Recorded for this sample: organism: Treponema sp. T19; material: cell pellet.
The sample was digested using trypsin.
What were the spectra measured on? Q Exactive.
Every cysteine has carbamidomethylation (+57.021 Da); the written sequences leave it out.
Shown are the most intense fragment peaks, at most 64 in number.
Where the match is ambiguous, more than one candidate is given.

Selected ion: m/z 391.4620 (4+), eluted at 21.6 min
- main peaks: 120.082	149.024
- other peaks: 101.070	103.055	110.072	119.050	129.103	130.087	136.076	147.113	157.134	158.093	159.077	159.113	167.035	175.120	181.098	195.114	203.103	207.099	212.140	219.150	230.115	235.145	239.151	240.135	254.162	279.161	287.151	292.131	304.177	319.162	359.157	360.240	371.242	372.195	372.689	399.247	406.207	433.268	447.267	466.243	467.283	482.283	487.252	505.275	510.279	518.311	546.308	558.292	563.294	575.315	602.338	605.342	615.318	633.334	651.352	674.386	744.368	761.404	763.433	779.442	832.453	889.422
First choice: KTQEMIASVQKGDK - probable
Modified residues: none | Elemental formula: C65H115N19O23S | Matched intensity: 13% | From protein: Sec translocon accessory complex subunit YajC (HMPREF9195_00362, A0AA87NVK5)
Ions assigned:
m/z 129.103: y1-18
m/z 130.087: y1-17
m/z 147.113: y1
m/z 212.140: b2-18
m/z 279.161: y5-18(2+)
m/z 319.162: y3
m/z 487.252: b4
m/z 558.292: y5-17
m/z 575.315: y5
m/z 651.352: b12(2+)
m/z 674.386: y6
m/z 832.453: y8